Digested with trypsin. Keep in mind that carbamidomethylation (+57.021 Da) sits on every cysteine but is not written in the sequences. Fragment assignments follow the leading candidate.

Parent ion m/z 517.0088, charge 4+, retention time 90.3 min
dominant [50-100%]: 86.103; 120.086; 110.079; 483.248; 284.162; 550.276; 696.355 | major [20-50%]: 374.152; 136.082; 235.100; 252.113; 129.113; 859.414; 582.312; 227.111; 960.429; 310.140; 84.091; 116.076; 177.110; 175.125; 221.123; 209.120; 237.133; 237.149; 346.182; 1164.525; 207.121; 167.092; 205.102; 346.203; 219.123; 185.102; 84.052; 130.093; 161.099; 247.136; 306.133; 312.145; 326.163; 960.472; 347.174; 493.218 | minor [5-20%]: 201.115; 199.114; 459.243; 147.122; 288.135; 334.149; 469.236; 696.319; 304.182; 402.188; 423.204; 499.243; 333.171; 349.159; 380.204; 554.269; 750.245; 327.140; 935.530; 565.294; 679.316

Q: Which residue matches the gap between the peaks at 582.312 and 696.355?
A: Taking the difference yields 114.043, in agreement with asparagine (N), residue mass 114.043.

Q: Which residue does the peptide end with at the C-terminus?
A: R, arginine.

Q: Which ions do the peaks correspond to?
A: y1 (175.125) | y3 (346.182) | y4 (483.248) | y5 (582.312) | y6 (696.355) | y7 (859.414) | y8 (960.472) | y9++ (554.269) | y10 (1164.525) | y5-NH3 (565.294) | y6-NH3 (679.316) | b3-H2O (284.162) | imm(R) (129.113)

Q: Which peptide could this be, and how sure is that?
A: STILPEM[Oxidation]IGFTYNVHNGR (confidence 99%)

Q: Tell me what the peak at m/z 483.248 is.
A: m/z 483.248 is due to y4, that is, the last 4 residues (HNGR), charge 1+.

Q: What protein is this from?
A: Small ribosomal subunit protein uS19 (rpsS, P56026, Helicobacter pylori), residues 38 to 55.

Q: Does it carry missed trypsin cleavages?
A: None.

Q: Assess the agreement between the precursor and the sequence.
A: Computed m/z 517.0097, giving -1.8 ppm error.